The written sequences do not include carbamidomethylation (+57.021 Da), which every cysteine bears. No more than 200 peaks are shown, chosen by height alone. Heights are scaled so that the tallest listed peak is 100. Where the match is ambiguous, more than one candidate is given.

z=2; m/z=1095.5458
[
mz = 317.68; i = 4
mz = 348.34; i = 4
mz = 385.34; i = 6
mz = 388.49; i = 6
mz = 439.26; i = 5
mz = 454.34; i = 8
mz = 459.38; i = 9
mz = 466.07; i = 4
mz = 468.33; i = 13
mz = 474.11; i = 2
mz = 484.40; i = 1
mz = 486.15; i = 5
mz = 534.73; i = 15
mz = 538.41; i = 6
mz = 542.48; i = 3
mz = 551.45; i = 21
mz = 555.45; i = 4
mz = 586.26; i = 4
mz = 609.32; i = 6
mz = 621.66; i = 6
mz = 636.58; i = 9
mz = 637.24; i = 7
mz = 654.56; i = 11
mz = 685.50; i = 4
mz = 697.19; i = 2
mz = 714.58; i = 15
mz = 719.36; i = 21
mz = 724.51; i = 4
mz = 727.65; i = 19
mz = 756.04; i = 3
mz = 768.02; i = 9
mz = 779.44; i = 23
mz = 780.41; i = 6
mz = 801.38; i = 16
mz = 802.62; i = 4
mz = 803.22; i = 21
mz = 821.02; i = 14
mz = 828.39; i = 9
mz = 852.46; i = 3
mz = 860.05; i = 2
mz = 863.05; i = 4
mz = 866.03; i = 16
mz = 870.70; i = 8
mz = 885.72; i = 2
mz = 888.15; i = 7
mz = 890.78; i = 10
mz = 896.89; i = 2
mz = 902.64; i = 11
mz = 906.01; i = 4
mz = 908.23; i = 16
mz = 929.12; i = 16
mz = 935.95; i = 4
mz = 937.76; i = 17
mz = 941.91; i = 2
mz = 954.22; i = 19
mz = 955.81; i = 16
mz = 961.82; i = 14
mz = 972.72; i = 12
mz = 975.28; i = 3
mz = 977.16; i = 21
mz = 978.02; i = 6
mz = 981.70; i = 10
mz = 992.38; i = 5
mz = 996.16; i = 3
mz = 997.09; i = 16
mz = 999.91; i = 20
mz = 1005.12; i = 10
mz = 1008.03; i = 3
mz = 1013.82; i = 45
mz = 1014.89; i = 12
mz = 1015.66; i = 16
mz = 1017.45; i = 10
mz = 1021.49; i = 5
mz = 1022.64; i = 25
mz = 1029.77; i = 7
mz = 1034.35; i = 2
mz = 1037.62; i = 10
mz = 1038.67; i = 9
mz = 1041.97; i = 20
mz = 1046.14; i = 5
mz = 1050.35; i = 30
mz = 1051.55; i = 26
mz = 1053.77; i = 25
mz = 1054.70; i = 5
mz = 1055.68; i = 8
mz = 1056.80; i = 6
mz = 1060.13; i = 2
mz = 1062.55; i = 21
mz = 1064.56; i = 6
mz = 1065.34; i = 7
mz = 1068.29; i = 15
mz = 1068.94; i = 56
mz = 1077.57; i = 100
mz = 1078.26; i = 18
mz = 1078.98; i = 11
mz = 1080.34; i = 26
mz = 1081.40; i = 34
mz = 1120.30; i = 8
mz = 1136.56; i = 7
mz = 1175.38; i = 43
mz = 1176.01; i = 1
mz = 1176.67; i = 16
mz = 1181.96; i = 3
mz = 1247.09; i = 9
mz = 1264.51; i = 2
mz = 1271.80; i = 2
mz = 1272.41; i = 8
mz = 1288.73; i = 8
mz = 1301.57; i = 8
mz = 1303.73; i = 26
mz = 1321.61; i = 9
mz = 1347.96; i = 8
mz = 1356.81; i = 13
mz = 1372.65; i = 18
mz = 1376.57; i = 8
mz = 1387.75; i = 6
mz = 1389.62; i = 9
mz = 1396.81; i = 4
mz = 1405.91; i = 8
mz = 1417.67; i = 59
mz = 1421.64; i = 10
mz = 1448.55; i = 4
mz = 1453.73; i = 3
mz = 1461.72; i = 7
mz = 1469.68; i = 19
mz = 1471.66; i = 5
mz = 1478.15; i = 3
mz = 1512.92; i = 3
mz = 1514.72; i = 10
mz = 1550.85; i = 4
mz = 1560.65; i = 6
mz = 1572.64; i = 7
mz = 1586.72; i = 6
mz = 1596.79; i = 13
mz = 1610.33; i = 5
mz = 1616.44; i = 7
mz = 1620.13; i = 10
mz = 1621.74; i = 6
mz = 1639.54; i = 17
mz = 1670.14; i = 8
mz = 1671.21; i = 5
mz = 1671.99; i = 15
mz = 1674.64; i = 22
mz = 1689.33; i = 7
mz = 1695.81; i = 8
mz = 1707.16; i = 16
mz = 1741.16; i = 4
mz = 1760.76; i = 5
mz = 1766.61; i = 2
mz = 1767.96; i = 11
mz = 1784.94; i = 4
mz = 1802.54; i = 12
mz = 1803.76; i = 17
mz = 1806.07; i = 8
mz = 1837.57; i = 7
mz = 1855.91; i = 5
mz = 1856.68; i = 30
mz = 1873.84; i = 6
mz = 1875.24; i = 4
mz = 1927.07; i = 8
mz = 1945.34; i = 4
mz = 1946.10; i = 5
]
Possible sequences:
- ALVTVSTTNQASDTSYYAAVK | 99%
Molecular formula: C95H152N24O35
Error: -3.7 ppm
Backbone bonds with an ion: 13 of 20
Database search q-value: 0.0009
Source protein: Peptidase A1 domain-containing protein (M408DRAFT_325851, A0A0C3BQS9)
Protein's organism: Serendipita vermifera
Observed mass: 2189.077 Da
Peaks accounted for:
385.34  b4
388.49  y4
484.40  b5
551.45  y5
654.56  b7-18
714.58  y6
801.38  y7
870.70  b9-17
902.64  y8
954.22  y18(2+)
1015.66  b10
1017.45  y9
1175.38  y11
1271.80  b13-17
1288.73  b13
1303.73  y12
1372.65  b14-17
1389.62  b14
1417.67  y13
1621.74  b16-18
1784.94  b17-18
1806.07  y17
1855.91  b18-18
1873.84  b18
1927.07  b19-18

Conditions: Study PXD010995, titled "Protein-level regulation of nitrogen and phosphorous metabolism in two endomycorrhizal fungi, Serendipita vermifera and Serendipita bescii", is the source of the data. Sample species: Serendipita vermifera MAFF 305830. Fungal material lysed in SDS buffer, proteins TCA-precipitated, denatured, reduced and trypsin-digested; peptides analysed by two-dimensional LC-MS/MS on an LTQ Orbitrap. Experimental condition: method: 2D LC-MS/MS, LTQ Orbitrap. The digestion used trypsin. Low-resolution MS/MS; allow 0.5 m/z on fragment masses.